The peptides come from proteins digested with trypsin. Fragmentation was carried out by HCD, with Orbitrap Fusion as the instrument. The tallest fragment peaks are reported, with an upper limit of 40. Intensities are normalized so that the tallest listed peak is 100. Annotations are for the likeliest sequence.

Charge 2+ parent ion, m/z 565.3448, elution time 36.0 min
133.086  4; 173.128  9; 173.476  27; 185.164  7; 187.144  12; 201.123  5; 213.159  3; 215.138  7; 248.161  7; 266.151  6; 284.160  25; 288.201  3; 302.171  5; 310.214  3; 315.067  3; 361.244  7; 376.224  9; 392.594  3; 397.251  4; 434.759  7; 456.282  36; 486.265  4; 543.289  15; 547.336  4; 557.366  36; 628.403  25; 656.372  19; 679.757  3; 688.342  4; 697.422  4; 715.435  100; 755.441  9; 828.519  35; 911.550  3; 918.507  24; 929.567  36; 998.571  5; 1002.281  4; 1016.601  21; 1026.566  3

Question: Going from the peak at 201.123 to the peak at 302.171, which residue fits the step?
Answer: The interval measures 101.048 and matches threonine (T), residue mass 101.048.

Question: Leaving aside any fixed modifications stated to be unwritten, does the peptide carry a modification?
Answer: Negative.

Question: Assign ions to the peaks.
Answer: 248.161 y2, 361.244 y3, 557.366 y5, 628.403 y6, 715.435 y7, 828.519 y8, 929.567 y9, 1016.601 y10, 201.123 b2, 302.171 b3, 697.422 y7-H2O, 911.550 y9-H2O, 456.282 y9-H2O²⁺, 284.160 b3-H2O, 173.128 a2, 185.164 int(VL-CO), 187.144 int(TL-CO), 213.159 int(VL), 215.138 int(TL), 310.214 int(PVL)

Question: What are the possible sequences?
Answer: LSTLSAPVLTK [99%]